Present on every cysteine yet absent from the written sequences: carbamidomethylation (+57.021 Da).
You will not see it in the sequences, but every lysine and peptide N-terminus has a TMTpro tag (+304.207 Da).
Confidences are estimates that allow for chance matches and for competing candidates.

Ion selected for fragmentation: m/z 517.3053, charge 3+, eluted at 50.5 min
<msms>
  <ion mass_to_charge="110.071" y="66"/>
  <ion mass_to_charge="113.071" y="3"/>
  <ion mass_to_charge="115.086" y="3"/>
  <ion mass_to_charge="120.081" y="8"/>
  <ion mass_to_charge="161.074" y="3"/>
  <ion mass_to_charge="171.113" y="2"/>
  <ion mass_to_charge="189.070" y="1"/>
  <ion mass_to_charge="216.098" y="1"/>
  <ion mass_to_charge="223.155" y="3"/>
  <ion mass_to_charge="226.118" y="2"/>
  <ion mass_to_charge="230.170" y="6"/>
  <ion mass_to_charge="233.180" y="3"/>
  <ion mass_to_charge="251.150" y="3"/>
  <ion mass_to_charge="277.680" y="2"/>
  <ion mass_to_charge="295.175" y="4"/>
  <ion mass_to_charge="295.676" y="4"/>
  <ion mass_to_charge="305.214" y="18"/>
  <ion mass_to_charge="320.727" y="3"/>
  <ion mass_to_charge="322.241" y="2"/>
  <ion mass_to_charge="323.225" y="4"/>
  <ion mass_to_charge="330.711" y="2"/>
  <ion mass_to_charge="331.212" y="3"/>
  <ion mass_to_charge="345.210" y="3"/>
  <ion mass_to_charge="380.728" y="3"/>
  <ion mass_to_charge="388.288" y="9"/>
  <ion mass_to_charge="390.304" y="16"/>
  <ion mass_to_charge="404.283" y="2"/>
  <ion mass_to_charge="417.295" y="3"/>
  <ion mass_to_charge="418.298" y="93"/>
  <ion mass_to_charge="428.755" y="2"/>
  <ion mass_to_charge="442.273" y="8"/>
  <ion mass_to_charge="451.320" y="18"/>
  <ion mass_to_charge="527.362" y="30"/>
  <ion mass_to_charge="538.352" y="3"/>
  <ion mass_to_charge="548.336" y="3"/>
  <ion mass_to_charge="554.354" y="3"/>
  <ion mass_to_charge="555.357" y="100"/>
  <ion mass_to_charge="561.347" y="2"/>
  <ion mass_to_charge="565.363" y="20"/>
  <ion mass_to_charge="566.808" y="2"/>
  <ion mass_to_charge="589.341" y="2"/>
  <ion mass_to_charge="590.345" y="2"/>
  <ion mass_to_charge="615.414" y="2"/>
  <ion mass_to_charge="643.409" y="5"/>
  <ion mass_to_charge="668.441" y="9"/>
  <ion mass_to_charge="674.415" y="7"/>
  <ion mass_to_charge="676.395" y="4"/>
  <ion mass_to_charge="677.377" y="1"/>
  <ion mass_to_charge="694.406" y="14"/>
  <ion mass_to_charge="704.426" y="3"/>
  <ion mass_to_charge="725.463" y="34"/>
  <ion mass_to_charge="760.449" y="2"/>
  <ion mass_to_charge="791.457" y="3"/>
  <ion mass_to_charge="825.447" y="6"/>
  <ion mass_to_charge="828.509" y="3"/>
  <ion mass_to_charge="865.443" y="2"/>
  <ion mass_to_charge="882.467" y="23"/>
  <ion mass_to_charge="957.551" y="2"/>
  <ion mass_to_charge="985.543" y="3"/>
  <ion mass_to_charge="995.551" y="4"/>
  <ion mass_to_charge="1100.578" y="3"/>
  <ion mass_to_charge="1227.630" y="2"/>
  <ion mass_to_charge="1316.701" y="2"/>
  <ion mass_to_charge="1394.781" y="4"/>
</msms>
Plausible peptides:
1) LHIGMENK (0.99)
Chemical formula: C56[13C]14H118N14[15N]4O18S
Error: -0.2 ppm
Backbone bonds with an ion: 7 of 7
Observed mass: 1548.894 Da
Interpreted peaks:
m/z 110.071: imm H
m/z 161.074: internal GM-CO
m/z 171.113: internal IG
m/z 189.070: internal GM
m/z 223.155: internal HI-CO
m/z 251.150: internal HI
m/z 305.214: whole tag
m/z 390.304: a1
m/z 418.298: b1
m/z 428.755: b5++
m/z 451.320: y1
m/z 527.362: a2
m/z 548.336: y2-NH3
m/z 555.357: b2
m/z 565.363: y2
m/z 566.808: y7++
m/z 668.441: b3
m/z 676.395: y3-H2O
m/z 677.377: y3-NH3
m/z 694.406: y3
m/z 725.463: b4
m/z 825.447: y4
m/z 865.443: y5-NH3
m/z 882.467: y5
m/z 957.551: a6
m/z 985.543: b6
m/z 995.551: y6

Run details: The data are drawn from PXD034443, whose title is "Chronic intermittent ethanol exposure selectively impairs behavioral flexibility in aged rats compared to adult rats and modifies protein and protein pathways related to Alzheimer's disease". Organism of origin: Rattus norvegicus. Conditions of this sample: material: hippocampus; time: young adult (8 weeks old at start); tmt mix: ethanol gavage and water gavage rats; fraction: 11. Protease for the digest: trypsin. Data were collected on Q Exactive HF.